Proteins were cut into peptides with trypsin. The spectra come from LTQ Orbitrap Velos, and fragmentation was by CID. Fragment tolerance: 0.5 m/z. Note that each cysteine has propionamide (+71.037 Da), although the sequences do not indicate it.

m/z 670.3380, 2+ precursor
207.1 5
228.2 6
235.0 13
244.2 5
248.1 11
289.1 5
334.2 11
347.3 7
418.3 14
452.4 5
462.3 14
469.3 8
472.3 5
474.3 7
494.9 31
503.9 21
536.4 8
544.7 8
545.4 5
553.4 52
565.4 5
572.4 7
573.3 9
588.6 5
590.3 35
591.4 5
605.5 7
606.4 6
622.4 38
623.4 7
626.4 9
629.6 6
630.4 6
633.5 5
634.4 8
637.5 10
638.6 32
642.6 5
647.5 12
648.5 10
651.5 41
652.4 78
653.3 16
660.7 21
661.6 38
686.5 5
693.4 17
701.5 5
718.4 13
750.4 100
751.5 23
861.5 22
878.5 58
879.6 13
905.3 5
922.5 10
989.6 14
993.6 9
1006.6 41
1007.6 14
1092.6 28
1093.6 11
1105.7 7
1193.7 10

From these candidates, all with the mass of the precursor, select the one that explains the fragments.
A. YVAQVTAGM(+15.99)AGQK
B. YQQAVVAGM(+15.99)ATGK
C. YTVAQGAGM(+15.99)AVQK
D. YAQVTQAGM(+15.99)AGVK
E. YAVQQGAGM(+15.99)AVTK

E - YAVQQGAGM(+15.99)AVTK. For the b and y ions, the match counts are 7 for A, 5 for B, 3 for C, 7 for D and 23 for E.

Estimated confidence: 0.99
Peak assignments: a2 207.1; y2 248.1; b3 334.2; y3 347.3; y4 418.3; b4 462.3; y10-H2O++ 494.9; y10++ 503.9; y11++ 553.4; y5 565.4; b5-H2O 572.4; b5-NH3 573.3; b5 590.3; b5 isotope 591.4; y6-NH3 605.5; y6 622.4; y6 isotope 623.4; b6 647.5; prec-H2O++ 661.6; y7 693.4; b7-NH3 701.5; b7 718.4; y8 750.4; y8 isotope 751.5; y9-NH3 861.5; y9 878.5; y9 isotope 879.6; b9 922.5; y10-NH3 989.6; b10 993.6; y10 1006.6; y10 isotope 1007.6; b11 1092.6; b11 isotope 1093.6; y11 1105.7; b12 1193.7